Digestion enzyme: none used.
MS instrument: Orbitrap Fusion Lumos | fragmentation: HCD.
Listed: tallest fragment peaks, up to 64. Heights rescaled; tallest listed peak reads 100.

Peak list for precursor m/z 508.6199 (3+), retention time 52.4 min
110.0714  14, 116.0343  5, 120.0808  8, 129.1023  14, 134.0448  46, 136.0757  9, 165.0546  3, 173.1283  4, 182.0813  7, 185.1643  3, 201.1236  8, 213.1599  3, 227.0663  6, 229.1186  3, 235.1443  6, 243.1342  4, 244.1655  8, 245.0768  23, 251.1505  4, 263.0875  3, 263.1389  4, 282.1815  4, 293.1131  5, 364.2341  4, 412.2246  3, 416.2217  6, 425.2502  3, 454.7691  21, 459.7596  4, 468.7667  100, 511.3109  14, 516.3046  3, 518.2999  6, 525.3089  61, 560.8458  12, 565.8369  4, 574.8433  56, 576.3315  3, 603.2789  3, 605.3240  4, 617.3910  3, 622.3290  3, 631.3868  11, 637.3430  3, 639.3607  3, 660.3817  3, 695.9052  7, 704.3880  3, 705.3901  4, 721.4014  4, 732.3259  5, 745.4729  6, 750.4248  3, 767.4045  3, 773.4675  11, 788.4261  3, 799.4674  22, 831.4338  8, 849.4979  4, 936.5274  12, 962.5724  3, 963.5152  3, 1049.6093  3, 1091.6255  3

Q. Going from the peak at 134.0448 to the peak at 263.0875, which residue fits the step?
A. A residue mass of 129.0426, that of glutamate (E), matches the observed gap of 129.0427.

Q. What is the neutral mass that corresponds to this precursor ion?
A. First m/z − 1.00728, then × 3: 1522.838 Da.

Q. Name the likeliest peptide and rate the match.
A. LSVKAQTAHIVLED
Estimated probability: 99%
Alternatives: -

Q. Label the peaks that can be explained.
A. immonium H = 110.0714; y1-18 = 116.0343; y1 = 134.0448; a2 = 173.1283; IV-28 internal = 185.1643; b2 = 201.1236; IV internal = 213.1599; LE internal = 243.1342; y2-18 = 245.0768; HI internal = 251.1505; y2 = 263.0875; b3-18 = 282.1815; b9-18^2 = 459.7596; b9^2 = 468.7667; b10-18^2 = 516.3046; b10^2 = 525.3089; b11-18^2 = 565.8369; b11^2 = 574.8433; b12^2 = 631.3868; b13^2 = 695.9052; b8 = 799.4674; b9 = 936.5274; b10 = 1049.6093

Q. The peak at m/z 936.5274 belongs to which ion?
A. The ion observed at m/z 936.5274 is b9. It represents the first 9 residues (LSVKAQTAH), charge 1+.